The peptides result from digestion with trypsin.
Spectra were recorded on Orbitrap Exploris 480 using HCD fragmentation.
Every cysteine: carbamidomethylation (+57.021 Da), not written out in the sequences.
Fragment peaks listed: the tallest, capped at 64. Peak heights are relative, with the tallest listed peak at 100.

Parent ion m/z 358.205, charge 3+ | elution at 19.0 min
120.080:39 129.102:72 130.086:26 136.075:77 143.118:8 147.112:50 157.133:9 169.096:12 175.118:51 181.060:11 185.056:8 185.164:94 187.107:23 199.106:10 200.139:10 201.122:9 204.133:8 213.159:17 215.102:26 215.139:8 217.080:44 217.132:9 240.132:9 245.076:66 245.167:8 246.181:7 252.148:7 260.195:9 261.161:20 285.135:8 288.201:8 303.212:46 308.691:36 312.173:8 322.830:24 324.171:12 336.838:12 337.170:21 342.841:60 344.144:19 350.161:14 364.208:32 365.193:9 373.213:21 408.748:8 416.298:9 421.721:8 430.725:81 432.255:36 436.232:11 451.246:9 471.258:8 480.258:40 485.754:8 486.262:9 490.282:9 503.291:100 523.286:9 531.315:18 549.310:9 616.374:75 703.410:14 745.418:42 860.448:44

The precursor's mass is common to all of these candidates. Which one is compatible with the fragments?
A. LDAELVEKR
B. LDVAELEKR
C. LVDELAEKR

C - LVDELAEKR. A count of matched b and y ions gives 5 for A, 6 for B and 13 for C.

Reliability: very high, 99%
Labelled peaks:
m/z 503.291: y4
m/z 185.164: a2
m/z 430.725: y7^2+
m/z 616.374: y5
m/z 245.076: internal-DE
m/z 175.118: y1
m/z 303.212: y2
m/z 217.080: internal-DE-CO
m/z 860.448: y7
m/z 745.418: y6
m/z 480.258: y8^2+
m/z 308.691: y5^2+
m/z 432.255: y3
m/z 364.208: y6-H2O^2+
m/z 215.102: internal-VD
m/z 187.107: internal-VD-CO
m/z 373.213: y6^2+
m/z 344.144: internal-VDE
m/z 213.159: b2
m/z 486.262: y4-NH3
m/z 471.258: y8-H2O^2+
m/z 421.721: y7-H2O^2+
m/z 252.148: y4^2+